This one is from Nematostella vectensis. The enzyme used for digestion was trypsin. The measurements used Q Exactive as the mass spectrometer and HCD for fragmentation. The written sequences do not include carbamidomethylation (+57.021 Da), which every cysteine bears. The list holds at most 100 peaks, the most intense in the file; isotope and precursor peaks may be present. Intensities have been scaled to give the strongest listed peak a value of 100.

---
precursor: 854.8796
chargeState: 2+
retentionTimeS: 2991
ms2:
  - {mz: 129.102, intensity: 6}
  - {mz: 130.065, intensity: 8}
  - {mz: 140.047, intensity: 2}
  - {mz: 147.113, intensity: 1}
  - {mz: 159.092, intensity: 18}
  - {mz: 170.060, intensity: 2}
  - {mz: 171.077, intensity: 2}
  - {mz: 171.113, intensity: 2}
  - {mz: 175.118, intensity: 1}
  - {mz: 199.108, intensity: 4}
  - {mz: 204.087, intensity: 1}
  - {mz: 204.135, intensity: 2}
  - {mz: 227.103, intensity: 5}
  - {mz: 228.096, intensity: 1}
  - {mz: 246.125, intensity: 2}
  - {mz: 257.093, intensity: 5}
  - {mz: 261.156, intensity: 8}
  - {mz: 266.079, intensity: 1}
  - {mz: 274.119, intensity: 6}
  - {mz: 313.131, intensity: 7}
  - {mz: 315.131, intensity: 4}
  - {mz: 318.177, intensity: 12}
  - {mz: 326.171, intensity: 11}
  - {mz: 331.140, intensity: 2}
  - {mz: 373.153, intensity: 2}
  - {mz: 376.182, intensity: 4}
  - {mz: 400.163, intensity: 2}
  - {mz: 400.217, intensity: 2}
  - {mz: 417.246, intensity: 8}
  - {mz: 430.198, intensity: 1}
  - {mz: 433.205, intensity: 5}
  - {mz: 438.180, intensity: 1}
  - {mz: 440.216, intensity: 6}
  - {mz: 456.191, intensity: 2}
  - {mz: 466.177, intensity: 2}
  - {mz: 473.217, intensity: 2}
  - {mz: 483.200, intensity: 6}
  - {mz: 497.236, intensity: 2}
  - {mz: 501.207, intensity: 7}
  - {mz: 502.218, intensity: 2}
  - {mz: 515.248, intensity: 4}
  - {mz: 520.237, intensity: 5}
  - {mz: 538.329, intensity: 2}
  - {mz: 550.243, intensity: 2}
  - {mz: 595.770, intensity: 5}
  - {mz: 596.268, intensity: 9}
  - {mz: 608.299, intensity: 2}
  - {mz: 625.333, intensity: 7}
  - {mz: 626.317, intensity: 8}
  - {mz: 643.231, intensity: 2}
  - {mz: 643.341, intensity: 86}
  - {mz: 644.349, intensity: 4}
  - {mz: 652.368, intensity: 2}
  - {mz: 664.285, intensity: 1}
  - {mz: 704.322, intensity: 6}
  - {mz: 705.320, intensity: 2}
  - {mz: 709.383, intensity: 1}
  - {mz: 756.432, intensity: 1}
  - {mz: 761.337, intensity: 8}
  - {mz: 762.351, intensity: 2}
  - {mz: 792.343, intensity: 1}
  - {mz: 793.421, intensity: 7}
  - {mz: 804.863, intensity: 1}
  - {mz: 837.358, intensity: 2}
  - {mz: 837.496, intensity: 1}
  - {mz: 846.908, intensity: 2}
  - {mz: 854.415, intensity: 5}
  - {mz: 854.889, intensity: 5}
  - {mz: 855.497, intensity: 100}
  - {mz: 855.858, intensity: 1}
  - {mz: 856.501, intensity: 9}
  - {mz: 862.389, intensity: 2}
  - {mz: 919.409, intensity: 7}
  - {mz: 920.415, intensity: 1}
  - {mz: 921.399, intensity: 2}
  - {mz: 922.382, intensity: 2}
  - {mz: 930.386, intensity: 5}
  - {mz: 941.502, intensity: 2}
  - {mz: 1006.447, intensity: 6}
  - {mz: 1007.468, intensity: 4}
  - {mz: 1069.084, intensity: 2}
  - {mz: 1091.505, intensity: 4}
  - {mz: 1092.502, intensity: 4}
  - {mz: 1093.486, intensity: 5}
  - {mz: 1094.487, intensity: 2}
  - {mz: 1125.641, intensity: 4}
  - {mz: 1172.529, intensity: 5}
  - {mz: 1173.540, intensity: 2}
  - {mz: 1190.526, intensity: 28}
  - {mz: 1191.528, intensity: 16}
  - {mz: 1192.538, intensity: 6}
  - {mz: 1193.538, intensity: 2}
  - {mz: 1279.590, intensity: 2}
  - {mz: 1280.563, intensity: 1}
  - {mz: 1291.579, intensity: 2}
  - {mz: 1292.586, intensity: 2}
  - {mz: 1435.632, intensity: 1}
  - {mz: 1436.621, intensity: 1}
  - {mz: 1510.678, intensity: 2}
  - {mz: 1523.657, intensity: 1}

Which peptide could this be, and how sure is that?
1. WSGSTPSSGTGPSSGN(+0.98)GGK, 90%

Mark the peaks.
y1 147.113 | y2 204.135 | y3 261.156 | y4 376.182 | y5 433.205 | y6 520.237 | y8 704.322 | y9 761.337 | y10 862.389 | y11 919.409 | y12 1006.447 | y13 1093.486 | y14 1190.526 | y14++ 595.770 | y15 1291.579 | y17 1435.632 | b2 274.119 | b3 331.140 | y1-H2O 129.102 | y14-H2O 1172.529 | b3-H2O 313.131 | b4-H2O 400.163 | b5-H2O 501.207 | b10-H2O 930.386 | a2 246.125 | imm. W 159.092 | y8 isotope 705.320 | y11 isotope 920.415 | y13 isotope 1094.487 | y14-H2O isotope 1173.540 | y14 isotope 1191.528 | y14 2nd isotope 1192.538 | y14 3rd isotope 1193.538 | y15 isotope 1292.586

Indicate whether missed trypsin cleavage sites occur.
Zero.

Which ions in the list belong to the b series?
b2 and b3.

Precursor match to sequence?
The calculated value is m/z 854.8741, and the resulting error is +6.4 ppm.

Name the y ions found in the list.
y1, y2, y3, y4, y5, y6, y8, y9, y10, y11, y12, y13, y14, y15 and y17.